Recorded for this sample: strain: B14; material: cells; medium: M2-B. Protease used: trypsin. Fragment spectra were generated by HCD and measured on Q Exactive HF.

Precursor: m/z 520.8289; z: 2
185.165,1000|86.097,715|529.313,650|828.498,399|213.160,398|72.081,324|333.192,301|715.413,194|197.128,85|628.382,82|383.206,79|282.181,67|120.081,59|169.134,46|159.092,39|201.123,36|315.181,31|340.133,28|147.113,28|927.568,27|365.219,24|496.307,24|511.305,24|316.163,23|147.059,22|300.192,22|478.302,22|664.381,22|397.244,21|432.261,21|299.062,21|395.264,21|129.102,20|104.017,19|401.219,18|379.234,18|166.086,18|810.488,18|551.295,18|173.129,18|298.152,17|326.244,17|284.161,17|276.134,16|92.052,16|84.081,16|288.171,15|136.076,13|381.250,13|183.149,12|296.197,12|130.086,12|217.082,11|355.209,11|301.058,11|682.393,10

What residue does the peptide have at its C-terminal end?
Lysine, written K.

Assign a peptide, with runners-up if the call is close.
{"LVLSVPVWK": 0.99}

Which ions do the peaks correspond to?
72.08 = imm V, 84.08 = imm K-NH3, 86.10 = imm L/I, 129.10 = y1-H2O, 130.09 = y1-NH3, 147.11 = y1, 159.09 = imm W, 169.13 = internal-VP-CO, 173.13 = internal-LS-CO, 185.17 = a2, 197.13 = internal-VP, 201.12 = internal-LS, 213.16 = b2, 282.18 = internal-VLS-H2O, 284.16 = internal-SVP, 296.20 = internal-VPV, 300.19 = internal-VLS, 315.18 = y2-H2O, 316.16 = y2-NH3, 326.24 = b3, 333.19 = y2, 383.21 = internal-PVW, 395.26 = b4-H2O, 397.24 = internal-LSVP, 432.26 = y3, 511.31 = y4-H2O, 529.31 = y4, 628.38 = y5, 715.41 = y6, 810.49 = y7-H2O, 828.50 = y7, 927.57 = y8

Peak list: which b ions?
b2 and b3.